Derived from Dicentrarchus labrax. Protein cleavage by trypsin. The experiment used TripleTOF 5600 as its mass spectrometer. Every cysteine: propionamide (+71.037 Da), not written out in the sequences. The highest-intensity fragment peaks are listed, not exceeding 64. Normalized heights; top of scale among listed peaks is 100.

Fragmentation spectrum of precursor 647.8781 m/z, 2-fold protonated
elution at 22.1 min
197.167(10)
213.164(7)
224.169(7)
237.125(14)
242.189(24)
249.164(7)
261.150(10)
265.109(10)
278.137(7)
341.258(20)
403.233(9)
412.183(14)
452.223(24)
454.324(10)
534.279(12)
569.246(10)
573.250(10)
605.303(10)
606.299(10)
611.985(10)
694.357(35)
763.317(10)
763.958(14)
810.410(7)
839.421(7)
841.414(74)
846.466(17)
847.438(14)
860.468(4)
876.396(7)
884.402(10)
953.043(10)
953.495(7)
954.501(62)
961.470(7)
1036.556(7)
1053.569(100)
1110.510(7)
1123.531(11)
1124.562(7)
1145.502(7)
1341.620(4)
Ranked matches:
- LKVIFLENYR - almost certain
Formula: C62H99N15O15
Intensity explained: 52%
Cleavages seen: 5 of 9
Order not fixed by the main ion series: L1-K2, L6-E7, N8-R10
Explained peaks:
197.167(10) (n/a)
213.164(7) (n/a)
224.169(7) (n/a)
237.125(14) (n/a)
242.189(24) (b2)
249.164(7) (n/a)
261.150(10) (n/a)
265.109(10) (n/a)
278.137(7) (n/a)
341.258(20) (b3)
403.233(9) (n/a)
412.183(14) (n/a)
452.223(24) (y3)
454.324(10) (n/a)
534.279(12) (n/a)
569.246(10) (n/a)
573.250(10) (n/a)
605.303(10) (n/a)
606.299(10) (n/a)
611.985(10) (n/a)
694.357(35) (y5)
763.317(10) (n/a)
763.958(14) (n/a)
810.410(7) (n/a)
839.421(7) (n/a)
841.414(74) (y6)
846.466(17) (n/a)
847.438(14) (n/a)
860.468(4) (n/a)
876.396(7) (n/a)
884.402(10) (n/a)
953.043(10) (n/a)
953.495(7) (n/a)
954.501(62) (y7)
961.470(7) (n/a)
1036.556(7) (y8-17)
1053.569(100) (y8)
1110.510(7) (n/a)
1123.531(11) (n/a)
1124.562(7) (n/a)
1145.502(7) (n/a)
1341.620(4) (n/a)